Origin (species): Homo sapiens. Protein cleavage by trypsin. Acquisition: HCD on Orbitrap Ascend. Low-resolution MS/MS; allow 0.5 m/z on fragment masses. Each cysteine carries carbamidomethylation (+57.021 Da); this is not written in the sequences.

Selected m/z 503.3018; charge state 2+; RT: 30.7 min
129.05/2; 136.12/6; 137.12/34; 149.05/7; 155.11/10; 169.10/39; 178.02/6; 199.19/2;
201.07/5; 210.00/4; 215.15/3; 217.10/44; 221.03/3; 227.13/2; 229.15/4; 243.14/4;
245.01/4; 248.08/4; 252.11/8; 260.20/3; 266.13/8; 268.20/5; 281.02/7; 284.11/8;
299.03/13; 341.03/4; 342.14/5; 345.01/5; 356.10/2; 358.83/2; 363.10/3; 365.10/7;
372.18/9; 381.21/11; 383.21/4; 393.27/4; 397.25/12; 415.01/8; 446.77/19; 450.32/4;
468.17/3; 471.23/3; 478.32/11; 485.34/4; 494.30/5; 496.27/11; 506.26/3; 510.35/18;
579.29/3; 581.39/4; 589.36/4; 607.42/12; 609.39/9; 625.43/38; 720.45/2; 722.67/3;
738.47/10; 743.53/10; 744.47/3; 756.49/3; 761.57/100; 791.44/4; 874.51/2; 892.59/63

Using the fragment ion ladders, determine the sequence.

Taking the precursor at m/z 503.3018 with its charge of 2+, we get a neutral mass of 1004.589 Da.

Beginning at water plus a proton (19.018), read the y ions from the C-terminus:
y ion 155.11: +136.09 = an unread stretch
y ion 284.11: +129.00 = E
y ion 397.25: +113.14 = L/I
y ion 510.35: +113.10 = L/I
y ion 625.43: +115.08 = D
y ion 761.57: +136.14 = an unread stretch
y ion 892.59: +131.02 = M
Mass difference, last y ion to MH+: 113.01 = L/I

Stepping through the b ions from the N-terminus, beginning from a proton (1.007):
b ion 381.21: +380.20 = an unread stretch
b ion 496.27: +115.06 = D
b ion 609.39: +113.12 = L/I
Gap from the last b ion to MH+ - H2O: 378.20 = an unread stretch

Reading, N- to C-terminus: LM[136.14 Da]DLLE[136.09 Da] (unresolved stretches are given as masses). L is written for L/I.

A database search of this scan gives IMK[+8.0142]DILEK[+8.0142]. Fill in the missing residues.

136.14 = K[+8.0142] (calculated 136.109)
136.09 = K[+8.0142] (calculated 136.109)
Whole peptide: calculated 1004.591 Da, measured 1004.589.

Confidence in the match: 0.99
Fragment matches: 155.11 (y1 +K[+8.0142]); 284.11 (y2 +E); 397.25 (y3 +L); 510.35 (y4 +I); 625.43 (y5 +D); 761.57 (y6 +K[+8.0142]); 892.59 (y7 +M); 446.77 (y7²⁺); 381.21 (b3 +IMK[+8.0142]); 496.27 (b4 +D); 609.39 (b5 +I); 137.12 (y1-H2O); 266.13 (y2-H2O); 607.42 (y5-H2O); 743.53 (y6-H2O); 874.51 (y7-H2O); 227.13 (b2-H2O); 478.32 (b4-H2O); 217.10 (a2); 581.39 (a5)